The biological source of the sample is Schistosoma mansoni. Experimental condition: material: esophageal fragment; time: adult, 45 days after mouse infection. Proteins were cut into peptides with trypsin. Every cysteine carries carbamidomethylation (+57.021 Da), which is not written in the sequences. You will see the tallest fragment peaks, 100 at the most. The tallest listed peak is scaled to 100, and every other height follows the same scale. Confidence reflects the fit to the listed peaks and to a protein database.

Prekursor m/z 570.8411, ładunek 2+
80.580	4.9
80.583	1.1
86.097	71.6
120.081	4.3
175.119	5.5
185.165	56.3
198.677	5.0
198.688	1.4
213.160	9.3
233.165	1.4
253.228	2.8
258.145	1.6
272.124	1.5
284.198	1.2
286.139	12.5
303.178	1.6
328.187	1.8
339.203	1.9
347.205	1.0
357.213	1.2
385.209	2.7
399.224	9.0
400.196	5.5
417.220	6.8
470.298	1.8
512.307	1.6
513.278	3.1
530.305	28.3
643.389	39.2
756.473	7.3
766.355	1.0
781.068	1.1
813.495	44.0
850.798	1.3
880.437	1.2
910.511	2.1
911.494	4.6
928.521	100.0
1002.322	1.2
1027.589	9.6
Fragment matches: 175.12 y1 +R, 303.18 y2 +Q, 417.22 y3 +N, 530.31 y4 +L, 643.39 y5 +I, 756.47 y6 +L, 813.50 y7 +G, 928.52 y8 +D, 1027.59 y9 +V, 213.16 b2 +LV, 328.19 b3 +D, 385.21 b4 +G, 400.20 y3-NH3, 513.28 y4-NH3, 910.51 y8-H2O, 911.49 y8-NH3, 185.17 a2, 357.21 a4, 272.12 VDG internal, 284.20 GLI internal, 286.14 DGL internal, 399.22 DGLI internal, 86.10 imm(L/I)
Ranking: {"LVDGLILNQR": "99%"}
Modified residues: none; Chemical formula: C50H89N15O15; Calculated monoisotopic mass: 1139.6663 Da; Error: +1.2 ppm; Bond coverage: 9 of 9; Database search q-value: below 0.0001; Protein's organism: Schistosoma mansoni; Observed mass: 1139.668 Da; Residues the ladder does not order: none